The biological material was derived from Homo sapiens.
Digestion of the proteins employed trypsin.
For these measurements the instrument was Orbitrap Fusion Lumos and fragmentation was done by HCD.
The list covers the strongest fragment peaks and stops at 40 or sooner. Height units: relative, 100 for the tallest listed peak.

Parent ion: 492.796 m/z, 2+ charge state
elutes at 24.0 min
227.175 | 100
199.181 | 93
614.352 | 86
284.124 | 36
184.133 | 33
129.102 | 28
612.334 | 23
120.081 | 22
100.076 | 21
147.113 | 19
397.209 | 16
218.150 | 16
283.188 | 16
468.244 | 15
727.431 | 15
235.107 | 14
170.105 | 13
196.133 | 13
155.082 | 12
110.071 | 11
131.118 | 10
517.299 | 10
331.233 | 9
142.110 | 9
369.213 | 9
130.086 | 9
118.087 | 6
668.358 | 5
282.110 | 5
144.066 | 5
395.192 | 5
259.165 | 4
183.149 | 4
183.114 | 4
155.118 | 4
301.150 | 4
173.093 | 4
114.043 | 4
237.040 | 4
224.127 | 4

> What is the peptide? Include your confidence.
1. KNKPGEIAK: confident

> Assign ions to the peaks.
129.102 is y1-H2O | 130.086 is y1-NH3 | 147.113 is y1 | 218.150 is y2 | 284.124 is int(PGE) | 331.233 is y3 | 397.209 is int(PGEI) | 468.244 is int(PGEIA) | 517.299 is y5 | 614.352 is y6

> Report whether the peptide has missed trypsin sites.
1 altogether: after K1.

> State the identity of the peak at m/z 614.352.
That's y6 at m/z 614.352, in other words the last 6 residues (PGEIAK), charge 1+.

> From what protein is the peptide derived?
Serine/threonine-protein kinase VRK1 (VRK1, Q99986), residues 293 to 301.

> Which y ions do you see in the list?
y1, y2, y3, y5 and y6.